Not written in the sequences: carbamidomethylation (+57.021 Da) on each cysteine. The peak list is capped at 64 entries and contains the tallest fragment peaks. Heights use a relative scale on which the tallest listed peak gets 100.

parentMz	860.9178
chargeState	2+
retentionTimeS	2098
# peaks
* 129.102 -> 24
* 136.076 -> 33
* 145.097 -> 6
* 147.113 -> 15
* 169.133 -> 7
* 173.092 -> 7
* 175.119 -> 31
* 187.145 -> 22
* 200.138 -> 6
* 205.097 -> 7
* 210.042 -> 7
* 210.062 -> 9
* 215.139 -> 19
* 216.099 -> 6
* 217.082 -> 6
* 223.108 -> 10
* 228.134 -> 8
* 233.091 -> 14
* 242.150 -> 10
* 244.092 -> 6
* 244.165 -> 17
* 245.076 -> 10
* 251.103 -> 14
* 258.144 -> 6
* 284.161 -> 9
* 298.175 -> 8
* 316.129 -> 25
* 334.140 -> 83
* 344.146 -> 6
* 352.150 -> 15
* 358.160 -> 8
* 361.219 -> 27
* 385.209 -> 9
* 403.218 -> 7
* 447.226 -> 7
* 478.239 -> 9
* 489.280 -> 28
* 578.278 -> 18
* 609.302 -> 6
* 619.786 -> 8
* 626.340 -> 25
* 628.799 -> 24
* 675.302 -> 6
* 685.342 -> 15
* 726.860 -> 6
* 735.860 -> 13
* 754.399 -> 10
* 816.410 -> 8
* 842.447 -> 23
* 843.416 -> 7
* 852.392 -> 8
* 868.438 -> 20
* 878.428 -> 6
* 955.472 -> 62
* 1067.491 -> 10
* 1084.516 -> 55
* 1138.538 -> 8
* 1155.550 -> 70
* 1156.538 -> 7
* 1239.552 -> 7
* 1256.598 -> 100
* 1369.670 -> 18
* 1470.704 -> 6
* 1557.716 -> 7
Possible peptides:
- YSTLTAESNQHQSVR | 99%
Mods: none
Error: +2.0 ppm
Intensity explained: 74%
Backbone bonds with an ion: 12 of 14
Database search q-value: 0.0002
From protein: V-type proton ATPase 116 kDa subunit a 1 (unc-32, P30628)
Organism: Caenorhabditis elegans
Neutral mass: 1719.821 Da
Residues the ladder does not order: Y1-S2, S13-V14
Fragment matches: [(136.076, "Imm-Y"), (145.097, "int TA-CO"), (173.092, "int TA"), (175.119, "y1"), (187.145, "int TL-CO"), (215.139, "int TL"), (216.099, "int QS"), (217.082, "int ES"), (223.108, "a2"), (233.091, "b2-H2O"), (251.103, "b2"), (334.140, "b3-H2O"), (352.150, "b3"), (361.219, "y3"), (403.218, "int STLT"), (447.226, "b4-H2O"), (478.239, "y8²⁺"), (489.280, "y4"), (578.278, "y10²⁺"), (609.302, "y5-NH3"), (626.340, "y5"), (628.799, "y11²⁺"), (685.342, "y12²⁺"), (726.860, "y13-H2O²⁺"), (735.860, "y13²⁺"), (754.399, "y6"), (852.392, "precursor-NH3²⁺"), (868.438, "y7"), (955.472, "y8"), (1067.491, "y9-NH3"), (1084.516, "y9"), (1138.538, "y10-NH3"), (1155.550, "y10"), (1256.598, "y11"), (1369.670, "y12")]

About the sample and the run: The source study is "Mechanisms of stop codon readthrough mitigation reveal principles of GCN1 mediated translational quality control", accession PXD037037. Species in the dataset: Caenorhabditis elegans and Homo sapiens. The proteins had been digested by trypsin. Instrument used: Q Exactive HF. Fragmentation used: HCD.